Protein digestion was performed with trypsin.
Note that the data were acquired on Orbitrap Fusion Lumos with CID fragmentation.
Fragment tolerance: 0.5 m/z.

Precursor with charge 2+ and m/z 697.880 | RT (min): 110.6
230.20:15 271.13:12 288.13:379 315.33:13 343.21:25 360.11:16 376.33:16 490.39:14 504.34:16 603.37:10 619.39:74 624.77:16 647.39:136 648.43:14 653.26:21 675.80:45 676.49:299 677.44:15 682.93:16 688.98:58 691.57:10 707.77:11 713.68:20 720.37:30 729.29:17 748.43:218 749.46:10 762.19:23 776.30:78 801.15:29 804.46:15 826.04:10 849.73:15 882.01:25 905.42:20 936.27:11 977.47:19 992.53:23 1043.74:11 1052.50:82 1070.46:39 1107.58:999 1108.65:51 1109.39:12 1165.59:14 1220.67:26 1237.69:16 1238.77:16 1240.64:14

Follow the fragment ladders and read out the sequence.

The neutral mass calculated from the precursor m/z 697.880 and charge 2+ is 1393.745 Da.

y series, C-terminal end first, starting from the mass of water plus a proton (19.018):
y2 288.13: +269.11 = a mass that would fit L/I + R
y? 647.39: +359.26 = an unread stretch
y? 776.30: +128.91 = E
y? 905.42: +129.12 = E
y? 1052.50: +147.08 = F
Interval from the last y ion to the full peptide (MH+): 342.25 = L/I with the terminal +229.16

The b-ion series, read from the N-terminus, with a start of 1.007 (one proton):
b1 343.21: +342.20 = L/I with the terminal +229.16
b3 619.39: +276.18 = a mass that would fit E + F, or E + M(+15.99), or L/I + Y
b4 748.43: +129.04 = E
b6 992.53: +244.10 = a mass that would fit D + E, or F + P, or L/I + M, or M(+15.99) + P
b7 1107.58: +115.05 = D
b8 1220.67: +113.09 = L/I
Going from the last b ion to the whole peptide (MH+ minus water): 156.07 = R

Sequence with mass gaps: (+229.16)-LFEE[244.10 Da]DLR. L = Leu or Ile.

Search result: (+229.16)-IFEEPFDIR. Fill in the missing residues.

The gap of 244.10 is PF, calculated 244.121.
Calculated mass 1393.744 Da; observed 1393.745 Da.

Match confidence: almost certain
Explained peaks:
y2+ 288.13
b1+ 343.21
b3+ 619.39
y5+ 647.39
y5+ M+1 648.43
parent-H2O++ 688.98
a4+ 720.37
b4+ 748.43
b4+ M+1 749.46
y6+ 776.30
y7+ 905.42
b6+ 992.53
y8+ 1052.50
b7+ 1107.58
b7+ M+1 1108.65
b8+ 1220.67